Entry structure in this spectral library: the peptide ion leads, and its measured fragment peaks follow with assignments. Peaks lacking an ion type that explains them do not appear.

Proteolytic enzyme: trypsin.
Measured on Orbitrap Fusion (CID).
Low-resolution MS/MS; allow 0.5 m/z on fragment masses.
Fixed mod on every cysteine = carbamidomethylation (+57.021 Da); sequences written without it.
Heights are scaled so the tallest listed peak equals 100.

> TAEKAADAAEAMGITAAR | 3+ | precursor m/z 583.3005
515.44;100 <b11 2+>
418.31;49 <y4>
716.51;42 <b15 2+>
665.90;40 <b14 2+>
317.16;33 <y3>
531.40;32 <y5 or y11 2+>
479.87;27 <b10 2+>
719.37;26 <y7>
752.03;24 <b16 2+>
609.43;23 <b13 2+>
1029.48;19 <b11>
743.00;16 <b16-H2O 2+>
790.48;13 <y8>
787.53;11 <b17 2+>
246.23;11 <y2>
958.41;9 <b10>
419.25;9 <y4 isotope>
554.23;9 <b6-H2O>
1030.56;9 <b11 isotope>
501.48;8 <b5>
707.51;7 <b15-H2O 2+>
Estimated probability: 0.99

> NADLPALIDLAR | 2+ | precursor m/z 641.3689
868.52;100 <y8>
869.46;57 <y8 isotope>
414.15;33 <b4>
632.57;24 <precursor-H2O 2+>
1096.60;14 <y10>
185.97;11 <b2>
386.19;9 <a4 or y7 2+>
301.07;9 <b3>
981.50;9 <y9>
474.18;8 <y4>
700.40;6 <y6>
Estimated probability: 0.98

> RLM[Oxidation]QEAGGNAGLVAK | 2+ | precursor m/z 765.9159
757.15;100 <precursor-H2O 2+>
1101.50;43 <b11>
1313.60;43 <b13>
745.52;30 <b6>
1102.56;28 <b11 isotope>
674.33;27 <b5>
1384.86;27 <b14>
1314.60;25 <b13 isotope>
1214.61;20 <b12>
859.37;15 <b8>
657.37;15 <b5-NH3>
973.44;15 <b9>
487.24;14 <y5>
Estimated probability: 0.99